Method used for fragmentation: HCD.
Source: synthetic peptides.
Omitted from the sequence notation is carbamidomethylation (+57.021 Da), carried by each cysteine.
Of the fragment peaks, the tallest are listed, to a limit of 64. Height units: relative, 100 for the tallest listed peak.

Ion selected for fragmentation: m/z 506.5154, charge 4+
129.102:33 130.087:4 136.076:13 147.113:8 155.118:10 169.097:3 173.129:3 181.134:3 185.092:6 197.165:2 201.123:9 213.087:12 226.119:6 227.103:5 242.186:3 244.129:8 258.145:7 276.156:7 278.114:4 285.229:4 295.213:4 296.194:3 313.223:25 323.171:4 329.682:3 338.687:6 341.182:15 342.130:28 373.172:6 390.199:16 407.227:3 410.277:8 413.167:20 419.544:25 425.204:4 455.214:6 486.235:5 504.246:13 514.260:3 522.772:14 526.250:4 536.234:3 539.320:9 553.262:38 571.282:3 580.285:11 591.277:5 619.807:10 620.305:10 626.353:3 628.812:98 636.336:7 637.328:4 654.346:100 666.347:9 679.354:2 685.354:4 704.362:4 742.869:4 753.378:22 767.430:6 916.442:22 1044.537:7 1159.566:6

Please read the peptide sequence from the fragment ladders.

With m/z 506.5154 and charge 4+, the precursor has a neutral mass of 2022.032 Da.

Take water plus a proton (19.018) as the start and read the y series from the C-terminus:
y1 147.113: +128.095 = K
y2 276.156: +129.043 = E
y3 390.199: +114.043 = N
y4 553.262: +163.063 = Y
y5 666.347: +113.085 = L/I
y6 753.378: +87.031 = S
y7 916.442: +163.064 = Y
y8 1044.537: +128.095 = K
y9 1159.566: +115.029 = D
Gap from the last y ion to MH+: 863.47 = an unassigned stretch

From the N-terminus, the b series, with one proton (1.007) as its origin:
b2 242.186: +241.179 = tentatively K + L/I, order unknown
b3 313.223: +71.037 = A
b4 410.277: +97.054 = P
b5 539.320: +129.043 = E
b6 654.346: +115.026 = D
b7 767.430: +113.084 = L/I

Across the two ladders, b 767.430 to the complement of y 1159.566: 97.05 = P

So far the sequence reads {241.179}APEDLPDKYSLYNEK, with masses in place of the unread parts. Any L could be I.

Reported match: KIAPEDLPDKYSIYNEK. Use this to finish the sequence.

KI weighs 241.179, for the gap of 241.179.
Peptide mass: 2022.031 Da (calculated).

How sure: near certain, 99%
Fragment matches: 147.113 [y1], 276.156 [y2], 390.199 [y3], 553.262 [y4], 666.347 [y5], 753.378 [y6], 916.442 [y7], 1044.537 [y8], 522.772 [y8²⁺], 1159.566 [y9], 580.285 [y9²⁺], 628.812 [y10²⁺], 419.544 [y10³⁺], 685.354 [y11²⁺], 742.869 [y12²⁺], 242.186 [b2], 313.223 [b3], 410.277 [b4], 539.320 [b5], 654.346 [b6], 767.430 [b7], 679.354 [b12²⁺], 129.102 [y1-H2O], 130.087 [y1-NH3], 258.145 [y2-H2O], 373.172 [y3-NH3], 536.234 [y4-NH3], 514.260 [y8-NH3²⁺], 571.282 [y9-H2O²⁺], 619.807 [y10-H2O²⁺], 295.213 [b3-H2O], 296.194 [b3-NH3], 636.336 [b6-H2O], 285.229 [a3], 626.353 [a6], 169.097 [int AP], 173.129 [int SI-CO], 185.092 [int PD-CO], 201.123 [int SI], 213.087 [int PD], 227.103 [int PE], 244.129 [int DK], 278.114 [int YN], 341.182 [int PDK], 342.130 [int PED], 413.167 [int APED], 455.214 [int PEDL], 504.246 [int PDKY], 591.277 [int PDKYS], 704.362 [int PDKYSI], 136.076 [imm. Y], 620.305 [y10-H2O²⁺ 13C]